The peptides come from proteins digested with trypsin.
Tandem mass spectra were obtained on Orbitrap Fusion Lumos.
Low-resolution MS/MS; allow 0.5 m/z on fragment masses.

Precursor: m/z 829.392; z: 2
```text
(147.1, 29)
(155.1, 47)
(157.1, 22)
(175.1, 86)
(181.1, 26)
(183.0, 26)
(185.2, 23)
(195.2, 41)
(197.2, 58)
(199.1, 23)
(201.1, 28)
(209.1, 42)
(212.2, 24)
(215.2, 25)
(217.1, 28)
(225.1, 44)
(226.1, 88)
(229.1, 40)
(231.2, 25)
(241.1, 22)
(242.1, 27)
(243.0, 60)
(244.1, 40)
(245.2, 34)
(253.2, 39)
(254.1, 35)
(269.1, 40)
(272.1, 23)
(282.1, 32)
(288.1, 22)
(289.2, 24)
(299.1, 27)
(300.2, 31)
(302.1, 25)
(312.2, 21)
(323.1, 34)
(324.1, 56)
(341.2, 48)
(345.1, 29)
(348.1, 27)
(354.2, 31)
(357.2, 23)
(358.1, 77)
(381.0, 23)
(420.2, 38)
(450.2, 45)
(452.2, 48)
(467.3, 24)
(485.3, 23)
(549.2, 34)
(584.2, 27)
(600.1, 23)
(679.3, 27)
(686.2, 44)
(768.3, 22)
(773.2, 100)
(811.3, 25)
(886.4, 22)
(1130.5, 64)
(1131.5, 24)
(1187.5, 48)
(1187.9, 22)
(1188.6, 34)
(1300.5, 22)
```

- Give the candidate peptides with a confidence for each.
  NQDLGPFISHEMNR - secure

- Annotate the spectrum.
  [(175.1, "y1"), (289.2, "y2"), (420.2, "y3"), (549.2, "y4"), (686.2, "y5"), (773.2, "y6"), (886.4, "y7"), (1130.5, "y9"), (1187.5, "y10"), (1300.5, "y11"), (243.0, "b2"), (358.1, "b3"), (157.1, "y1-H2O"), (272.1, "y2-NH3"), (225.1, "b2-H2O"), (226.1, "b2-NH3"), (215.2, "a2"), (1131.5, "y9 isotope")]